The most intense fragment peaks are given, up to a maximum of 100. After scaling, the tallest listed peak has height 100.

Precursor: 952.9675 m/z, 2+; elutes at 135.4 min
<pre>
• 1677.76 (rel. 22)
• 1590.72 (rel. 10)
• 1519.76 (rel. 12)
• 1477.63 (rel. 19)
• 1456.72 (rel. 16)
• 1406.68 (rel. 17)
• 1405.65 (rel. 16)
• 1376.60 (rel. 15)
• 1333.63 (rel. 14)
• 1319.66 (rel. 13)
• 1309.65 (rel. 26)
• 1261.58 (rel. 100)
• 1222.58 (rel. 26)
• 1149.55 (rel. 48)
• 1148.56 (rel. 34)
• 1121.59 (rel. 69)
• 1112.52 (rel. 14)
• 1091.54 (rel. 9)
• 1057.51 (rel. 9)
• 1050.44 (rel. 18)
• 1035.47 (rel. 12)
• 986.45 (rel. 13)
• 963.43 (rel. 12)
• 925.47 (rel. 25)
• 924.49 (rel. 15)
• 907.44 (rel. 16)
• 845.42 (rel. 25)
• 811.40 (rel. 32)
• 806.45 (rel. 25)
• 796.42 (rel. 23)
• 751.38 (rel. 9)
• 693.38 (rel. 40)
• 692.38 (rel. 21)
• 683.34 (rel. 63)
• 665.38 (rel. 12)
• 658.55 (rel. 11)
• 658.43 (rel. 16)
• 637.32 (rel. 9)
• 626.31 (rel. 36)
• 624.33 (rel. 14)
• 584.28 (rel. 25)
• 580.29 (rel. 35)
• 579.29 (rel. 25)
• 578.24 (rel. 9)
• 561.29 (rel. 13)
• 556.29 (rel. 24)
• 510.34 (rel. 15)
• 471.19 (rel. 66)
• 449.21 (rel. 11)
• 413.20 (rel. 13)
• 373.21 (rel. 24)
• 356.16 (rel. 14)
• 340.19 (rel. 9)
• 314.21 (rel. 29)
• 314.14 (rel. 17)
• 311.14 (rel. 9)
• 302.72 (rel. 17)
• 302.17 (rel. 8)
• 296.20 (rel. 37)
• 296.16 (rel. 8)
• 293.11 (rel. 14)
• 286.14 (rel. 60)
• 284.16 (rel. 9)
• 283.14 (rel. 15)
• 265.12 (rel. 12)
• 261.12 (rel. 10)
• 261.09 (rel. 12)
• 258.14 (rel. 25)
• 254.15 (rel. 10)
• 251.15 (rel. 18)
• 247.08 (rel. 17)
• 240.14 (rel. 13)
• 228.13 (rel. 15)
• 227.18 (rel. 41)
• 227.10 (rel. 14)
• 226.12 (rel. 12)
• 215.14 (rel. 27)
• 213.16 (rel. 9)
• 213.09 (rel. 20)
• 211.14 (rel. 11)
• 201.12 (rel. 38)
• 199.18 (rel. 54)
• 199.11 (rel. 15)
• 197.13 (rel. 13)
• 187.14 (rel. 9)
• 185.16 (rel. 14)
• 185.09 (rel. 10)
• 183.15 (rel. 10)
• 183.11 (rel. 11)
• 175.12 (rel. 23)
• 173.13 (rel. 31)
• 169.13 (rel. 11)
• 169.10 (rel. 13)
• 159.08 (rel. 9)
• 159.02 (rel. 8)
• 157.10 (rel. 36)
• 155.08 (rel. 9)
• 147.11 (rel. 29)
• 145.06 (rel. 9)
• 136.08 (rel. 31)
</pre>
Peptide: GVEYFSTPVELGPN[Ammonia-loss]GVEK (medium, 70%)
Fragment ions: imm(Y) 136.08, y1+ 147.11, b2+ 157.10, a3+ 258.14, b3+ 286.14, b4+ 449.21, y11++ 561.29, y6+ 626.31, y7+ 683.34, y8+ 796.42, y9-H2O+ 907.44, y9+ 925.47, y11+ 1121.59, b11+ 1222.58, y13+ 1309.65, y14+ 1456.72

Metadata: Organisms in this study: Caenorhabditis elegans and Homo sapiens. The digestion used trypsin. Spectra were recorded on Q Exactive HF using HCD fragmentation.